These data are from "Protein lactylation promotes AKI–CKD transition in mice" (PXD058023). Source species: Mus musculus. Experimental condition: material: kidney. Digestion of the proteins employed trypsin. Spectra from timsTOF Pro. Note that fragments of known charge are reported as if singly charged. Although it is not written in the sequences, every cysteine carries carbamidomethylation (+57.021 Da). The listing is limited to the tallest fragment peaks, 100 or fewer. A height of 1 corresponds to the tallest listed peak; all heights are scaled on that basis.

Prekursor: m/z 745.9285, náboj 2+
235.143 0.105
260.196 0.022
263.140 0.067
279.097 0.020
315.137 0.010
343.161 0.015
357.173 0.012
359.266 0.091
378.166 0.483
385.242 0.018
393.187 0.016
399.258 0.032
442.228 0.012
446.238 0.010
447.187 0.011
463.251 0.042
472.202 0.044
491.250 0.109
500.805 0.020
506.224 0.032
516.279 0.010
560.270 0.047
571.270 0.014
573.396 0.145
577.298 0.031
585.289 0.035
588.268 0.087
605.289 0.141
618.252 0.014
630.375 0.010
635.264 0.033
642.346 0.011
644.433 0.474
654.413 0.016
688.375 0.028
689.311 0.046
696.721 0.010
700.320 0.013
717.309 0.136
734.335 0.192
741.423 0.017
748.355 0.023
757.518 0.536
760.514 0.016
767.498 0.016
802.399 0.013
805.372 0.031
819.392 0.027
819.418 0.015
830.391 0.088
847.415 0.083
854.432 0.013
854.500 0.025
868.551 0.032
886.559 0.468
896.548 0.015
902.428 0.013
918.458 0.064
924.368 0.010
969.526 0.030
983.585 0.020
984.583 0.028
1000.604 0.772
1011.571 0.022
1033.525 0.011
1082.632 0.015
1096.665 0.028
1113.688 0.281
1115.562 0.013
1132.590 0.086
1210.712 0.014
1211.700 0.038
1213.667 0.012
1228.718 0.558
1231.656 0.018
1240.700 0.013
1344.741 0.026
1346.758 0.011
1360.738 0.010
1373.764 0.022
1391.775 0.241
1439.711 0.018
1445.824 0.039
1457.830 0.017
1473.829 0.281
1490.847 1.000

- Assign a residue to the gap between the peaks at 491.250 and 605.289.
  The step is 114.039; asparagine (N) has residue mass 114.043 and matches it.

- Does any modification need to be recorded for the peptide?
  Yes, it bears hydroxyisobutyrylation on K9.

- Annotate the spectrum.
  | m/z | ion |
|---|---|
| 260.196 | y2 +IK |
| 359.266 | y3 +V |
| 573.396 | y4 +K(+86.04) |
| 644.433 | y5 +A |
| 757.518 | y6 +I |
| 886.559 | y7 +E |
| 1000.604 | y8 +N |
| 500.805 | y8++ |
| 1113.688 | y9 +L |
| 1228.718 | y10 +D |
| 1391.775 | y11 +Y |
| 263.140 | b2 +VY |
| 378.166 | b3 +D |
| 491.250 | b4 +L |
| 605.289 | b5 +N |
| 734.335 | b6 +E |
| 847.415 | b7 +I |
| 918.458 | b8 +A |
| 1132.590 | b9 +K(+86.04) |
| 1231.656 | b10 +V |
| 1344.741 | b11 +I |
| 868.551 | y7-H2O |
| 983.585 | y8-NH3 |
| 1096.665 | y9-NH3 |
| 1210.712 | y10-H2O |
| 1373.764 | y11-H2O |
| 588.268 | b5-NH3 |
| 717.309 | b6-NH3 |
| 830.391 | b7-NH3 |
| 1115.562 | b9-NH3 |
| 235.143 | a2 |
| 463.251 | a4 |
| 577.298 | a5 |
| 1490.847 | parent |
| 279.097 | int YD |
| 343.161 | int DLN |
| 385.242 | int AK(+86.04)V |
| 399.258 | int IAK(+86.04) |
| 472.202 | int DLNE |
| 506.224 | int YDLN |

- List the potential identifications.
  #1 VYDLNEIAK(+86.04)VIK 0.90

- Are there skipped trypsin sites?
  No missed cleavages.

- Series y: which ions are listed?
  y2, y3, y4, y5, y6, y7, y8, y9, y10 and y11.

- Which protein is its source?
  Ester hydrolase C11orf54 homolog (Q91V76), residues 77 to 88; number of other genes with the same peptide: 1.